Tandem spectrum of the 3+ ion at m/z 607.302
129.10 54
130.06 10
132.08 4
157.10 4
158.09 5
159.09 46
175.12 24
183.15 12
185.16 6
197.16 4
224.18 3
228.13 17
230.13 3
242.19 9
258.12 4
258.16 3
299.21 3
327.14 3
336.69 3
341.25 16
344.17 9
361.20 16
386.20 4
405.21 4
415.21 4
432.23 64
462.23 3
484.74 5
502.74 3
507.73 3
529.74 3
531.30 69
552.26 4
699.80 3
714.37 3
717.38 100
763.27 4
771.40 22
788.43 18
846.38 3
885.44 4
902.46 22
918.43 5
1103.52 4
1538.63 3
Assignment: KIVSDGNGM(ox)NAWVAWR
Reliability: 99%
Chemical formula: C80H122N24O23S | Backbone bonds with an ion: 11 of 15 | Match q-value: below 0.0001 | Taxon: Gallus gallus | Observed mass: 1818.884 Da | Stretches of unproven order: K1-I2, S4-N7
Marked peaks: 175.12 is y1+, 361.20 is y2+, 432.23 is y3+, 531.30 is y4+, 717.38 is y5+, 788.43 is y6+, 902.46 is y7+, 242.19 is b2+, 341.25 is b3+, 714.37 is b7+, 771.40 is b8+, 386.20 is b8++, 918.43 is b9+, 1103.52 is b11+, 552.26 is b11++, 158.09 is y1-NH3+, 344.17 is y2-NH3+, 415.21 is y3-NH3+, 885.44 is y7-NH3+, 224.18 is b2-H2O+, 507.73 is b10-H2O++, 230.13 is AW-CO internal, 258.12 is AW internal, 159.09 is Imm-W

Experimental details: The material is from Caulobacter vibrioides. The sample: strain: NA1000 derivative; material: cells; extract: anti-FLAG co-immunoprecipitation after formaldehyde crosslinking. Enzymatic digestion was performed using trypsin. Tandem mass spectra were obtained on Q Exactive Plus by means of HCD fragmentation.